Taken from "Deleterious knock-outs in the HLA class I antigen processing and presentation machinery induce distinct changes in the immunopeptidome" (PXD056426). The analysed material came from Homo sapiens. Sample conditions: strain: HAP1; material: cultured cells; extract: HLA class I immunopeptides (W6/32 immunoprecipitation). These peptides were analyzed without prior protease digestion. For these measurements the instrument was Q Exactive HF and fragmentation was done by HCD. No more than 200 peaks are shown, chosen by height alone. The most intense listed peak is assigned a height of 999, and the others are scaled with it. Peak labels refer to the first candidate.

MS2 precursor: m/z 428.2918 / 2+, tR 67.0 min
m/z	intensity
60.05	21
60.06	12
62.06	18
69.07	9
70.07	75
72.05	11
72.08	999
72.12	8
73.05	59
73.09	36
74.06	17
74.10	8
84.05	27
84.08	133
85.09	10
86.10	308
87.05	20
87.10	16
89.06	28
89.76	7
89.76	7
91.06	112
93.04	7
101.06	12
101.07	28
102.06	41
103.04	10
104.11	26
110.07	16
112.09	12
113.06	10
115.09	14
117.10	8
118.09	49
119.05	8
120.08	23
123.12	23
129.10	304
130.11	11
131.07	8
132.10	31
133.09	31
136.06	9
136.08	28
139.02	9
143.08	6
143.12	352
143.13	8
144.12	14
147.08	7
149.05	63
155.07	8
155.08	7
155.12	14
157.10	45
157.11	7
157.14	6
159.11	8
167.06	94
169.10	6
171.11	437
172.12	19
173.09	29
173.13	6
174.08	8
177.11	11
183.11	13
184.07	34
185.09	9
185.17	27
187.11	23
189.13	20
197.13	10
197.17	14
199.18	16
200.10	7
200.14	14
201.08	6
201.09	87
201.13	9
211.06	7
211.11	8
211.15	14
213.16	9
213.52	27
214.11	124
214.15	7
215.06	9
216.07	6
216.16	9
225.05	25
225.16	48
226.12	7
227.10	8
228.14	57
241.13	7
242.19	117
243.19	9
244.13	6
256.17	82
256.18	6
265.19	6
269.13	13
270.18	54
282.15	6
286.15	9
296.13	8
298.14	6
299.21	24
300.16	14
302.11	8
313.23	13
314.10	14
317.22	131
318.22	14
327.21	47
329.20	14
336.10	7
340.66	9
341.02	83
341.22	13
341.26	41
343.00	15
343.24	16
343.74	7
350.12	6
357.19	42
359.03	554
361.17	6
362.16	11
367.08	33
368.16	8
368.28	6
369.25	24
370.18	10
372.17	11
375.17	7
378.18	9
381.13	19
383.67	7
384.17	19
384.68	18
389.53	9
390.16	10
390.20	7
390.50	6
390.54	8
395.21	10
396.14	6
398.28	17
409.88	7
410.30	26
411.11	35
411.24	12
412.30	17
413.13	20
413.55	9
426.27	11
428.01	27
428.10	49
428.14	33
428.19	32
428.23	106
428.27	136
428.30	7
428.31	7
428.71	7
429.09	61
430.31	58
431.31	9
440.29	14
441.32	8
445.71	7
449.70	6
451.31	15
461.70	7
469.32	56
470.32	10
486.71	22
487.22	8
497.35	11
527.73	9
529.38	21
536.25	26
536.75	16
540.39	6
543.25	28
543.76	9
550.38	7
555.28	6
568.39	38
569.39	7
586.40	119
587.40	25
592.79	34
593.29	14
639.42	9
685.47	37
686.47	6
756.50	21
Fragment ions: 118.09 y1 +V, 189.13 y2 +A, 317.22 y3 +K, 430.31 y4 +I, 529.38 y5 +V, 265.19 y5 2+, 586.40 y6 +G, 685.47 y7 +V, 343.24 y7 2+, 756.50 y8 +A, 171.11 b2 +VA, 270.18 b3 +V, 327.21 b4 +G, 426.27 b5 +V, 299.21 y3-H2O, 412.30 y4-H2O, 143.12 a2, 242.19 a3, 398.28 a5, 129.10 VG-CO internal, 157.10 VG internal, 185.17 VI-CO internal, 200.14 KA internal, 213.16 VI internal, 228.14 AVG internal, 256.17 VGV internal, 313.23 IKA internal, 341.26 VIK internal, 369.25 VGVI internal, 72.08 immonium V, 84.08 immonium K-NH3, 86.10 immonium L/I, 73.09 immonium V M+1, 85.09 immonium K-NH3 M+1, 87.10 immonium L/I M+1, 130.11 VG-CO internal M+1, 144.12 a2 M+1, 172.12 b2 M+1, 243.19 a3 M+1, 318.22 y3 M+1, 343.74 y7 2+ M+1, 431.31 y4 M+1, 587.40 y6 M+1, 686.47 y7 M+1
Suggested sequence: VAVGVIKAV
Estimated confidence: 99%
Chemical formula: C40H74N10O10; Monoisotopic mass: 854.5589 Da; Precursor error: +11.8 ppm; Share of listed intensity explained: 51%; Backbone bonds with an ion: 8 of 8; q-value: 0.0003; Observed mass: 854.569 Da